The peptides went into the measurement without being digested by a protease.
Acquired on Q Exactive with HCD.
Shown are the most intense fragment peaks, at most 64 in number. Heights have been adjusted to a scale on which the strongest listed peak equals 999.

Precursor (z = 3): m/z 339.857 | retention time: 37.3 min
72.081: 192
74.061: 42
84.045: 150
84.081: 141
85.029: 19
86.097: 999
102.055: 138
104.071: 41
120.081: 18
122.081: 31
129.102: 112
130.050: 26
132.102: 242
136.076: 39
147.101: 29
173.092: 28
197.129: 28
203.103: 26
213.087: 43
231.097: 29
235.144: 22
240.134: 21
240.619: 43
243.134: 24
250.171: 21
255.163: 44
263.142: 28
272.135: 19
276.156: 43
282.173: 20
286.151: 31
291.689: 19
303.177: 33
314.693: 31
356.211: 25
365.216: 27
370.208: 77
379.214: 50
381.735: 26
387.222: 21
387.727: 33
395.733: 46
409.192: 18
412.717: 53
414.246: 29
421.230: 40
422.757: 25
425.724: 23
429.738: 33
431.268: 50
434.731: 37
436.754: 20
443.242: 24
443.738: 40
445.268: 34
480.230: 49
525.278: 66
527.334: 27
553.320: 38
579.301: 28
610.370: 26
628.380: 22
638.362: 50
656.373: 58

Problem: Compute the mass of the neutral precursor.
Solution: Using (m/z − 1.00728) × 3, the mass is 1016.549 Da.

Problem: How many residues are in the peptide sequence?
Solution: Number of residues: 8.

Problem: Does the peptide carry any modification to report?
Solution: Negative.

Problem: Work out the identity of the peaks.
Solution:
132.102 y(1) +L
414.246 b(3) +KER
527.334 b(4) +L
628.380 b(5) +T
314.693 b(5) 2+
379.214 b(6) 2+ +E
443.738 b(7) 2+ +E
243.134 y(2)-H2O
240.134 b(2)-H2O
255.163 b(4)-H2O 2+
610.370 b(5)-H2O
370.208 b(6)-H2O 2+
434.731 b(7)-H2O 2+
203.103 int TE-CO
213.087 int TE-H2O
231.097 int TE
286.151 int ER
74.061 imm(T)
84.045 imm(E-H2O)
84.081 imm(K-NH3)
86.097 imm(L/I)
102.055 imm(E)

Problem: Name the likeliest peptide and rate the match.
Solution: KERLTEEL, probability 99%

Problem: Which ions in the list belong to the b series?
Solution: b3, b4, b5, b6 and b7.